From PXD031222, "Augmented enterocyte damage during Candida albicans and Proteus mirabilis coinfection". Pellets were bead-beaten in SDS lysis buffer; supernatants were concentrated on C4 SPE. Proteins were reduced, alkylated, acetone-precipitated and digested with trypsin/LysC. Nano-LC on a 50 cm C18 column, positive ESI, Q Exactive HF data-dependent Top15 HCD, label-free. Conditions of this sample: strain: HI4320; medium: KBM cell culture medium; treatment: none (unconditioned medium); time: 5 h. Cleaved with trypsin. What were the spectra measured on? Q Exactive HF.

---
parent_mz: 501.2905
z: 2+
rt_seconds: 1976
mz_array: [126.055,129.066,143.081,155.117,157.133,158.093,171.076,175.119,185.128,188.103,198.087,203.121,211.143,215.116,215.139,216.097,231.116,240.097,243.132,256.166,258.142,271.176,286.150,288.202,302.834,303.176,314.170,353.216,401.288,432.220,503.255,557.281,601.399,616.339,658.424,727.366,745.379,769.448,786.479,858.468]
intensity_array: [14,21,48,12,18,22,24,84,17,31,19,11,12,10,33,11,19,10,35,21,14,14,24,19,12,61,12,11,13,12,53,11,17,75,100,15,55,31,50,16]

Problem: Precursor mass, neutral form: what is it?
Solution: 1000.566 Da, the result of (m/z minus 1.00728) times 2.

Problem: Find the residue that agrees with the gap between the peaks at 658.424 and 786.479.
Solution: The gap is 128.055, which matches glutamine (Q), residue mass 128.059.

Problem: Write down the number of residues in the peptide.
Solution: The peptide is 9 residues long.

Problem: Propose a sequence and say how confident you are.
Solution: NTQGVTLIR - 99%

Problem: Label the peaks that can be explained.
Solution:
* 175.119 = y1
* 288.202 = y2
* 401.288 = y3
* 601.399 = y5
* 658.424 = y6
* 786.479 = y7
* 216.097 = b2
* 158.093 = y1-NH3
* 271.176 = y2-NH3
* 769.448 = y7-NH3
* 198.087 = b2-H2O
* 188.103 = a2
* 258.142 = internal-GVT
Likely co-fragmented peptide: AALELAEQR (2+), giving b2 143.081, b3 256.166, y2 303.176, y3 432.220, y4 503.255, y5 616.339, y6 745.379, y7 858.468